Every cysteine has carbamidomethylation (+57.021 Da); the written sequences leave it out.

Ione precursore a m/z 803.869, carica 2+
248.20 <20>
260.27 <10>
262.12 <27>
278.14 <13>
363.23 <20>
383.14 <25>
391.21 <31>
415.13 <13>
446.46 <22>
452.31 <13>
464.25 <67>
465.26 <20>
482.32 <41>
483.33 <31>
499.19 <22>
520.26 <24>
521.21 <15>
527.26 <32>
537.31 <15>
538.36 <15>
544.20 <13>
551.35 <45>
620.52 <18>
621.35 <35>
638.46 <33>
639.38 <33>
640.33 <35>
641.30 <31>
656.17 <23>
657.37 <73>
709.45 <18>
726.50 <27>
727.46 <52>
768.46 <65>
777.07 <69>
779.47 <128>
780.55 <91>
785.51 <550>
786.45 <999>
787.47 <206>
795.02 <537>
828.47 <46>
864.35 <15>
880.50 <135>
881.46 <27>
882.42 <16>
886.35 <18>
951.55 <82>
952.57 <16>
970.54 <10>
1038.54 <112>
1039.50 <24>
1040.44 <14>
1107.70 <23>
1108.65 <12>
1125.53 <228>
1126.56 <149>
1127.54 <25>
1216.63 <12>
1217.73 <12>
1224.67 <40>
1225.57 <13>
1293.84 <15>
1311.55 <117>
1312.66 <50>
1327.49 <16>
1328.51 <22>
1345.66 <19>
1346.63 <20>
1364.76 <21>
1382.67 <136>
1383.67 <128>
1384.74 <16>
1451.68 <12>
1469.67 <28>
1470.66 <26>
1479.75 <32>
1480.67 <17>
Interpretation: HSASVSSATGTTEESR - confident, 99%
Formula: C62H103N21O29; Calculated mass: 1605.7231 Da; Share of listed intensity explained: 48%; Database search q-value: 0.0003; Observed mass: 1605.723 Da; Order taken from the database: G10-T11, S15-R16
Fragment annotation: 262.12 = y2, 383.14 = b4, 391.21 = y3, 464.25 = b5-H2O, 465.26 = b5-H2O 13C, 482.32 = b5, 520.26 = y4, 551.35 = b6-H2O, 621.35 = y5, 638.46 = b7-H2O, 639.38 = b7-NH3, 709.45 = b8-H2O, 727.46 = b8, 779.47 = y7, 795.02 = precursor-H2O(2+), 828.47 = b9, 880.50 = y8, 881.46 = y8 13C, 951.55 = y9, 952.57 = y9 13C, 1038.54 = y10, 1039.50 = y10 13C, 1107.70 = y11-H2O, 1125.53 = y11, 1126.56 = y11 13C, 1216.63 = b13, 1224.67 = y12, 1225.57 = y12 13C, 1311.55 = y13, 1312.66 = y13 13C, 1345.66 = b14, 1364.76 = y14-H2O, 1382.67 = y14, 1383.67 = y14 13C, 1469.67 = y15, 1470.66 = y15 13C

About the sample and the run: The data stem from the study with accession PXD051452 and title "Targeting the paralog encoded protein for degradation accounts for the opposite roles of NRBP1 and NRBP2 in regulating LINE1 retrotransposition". Source species: Homo sapiens. Experimental condition: strain: MCF-7; material: cells; extract: immunoprecipitate, in-gel trypsin digest. Protease for the digest: trypsin. Fragment m/z values are accurate only to about 0.5.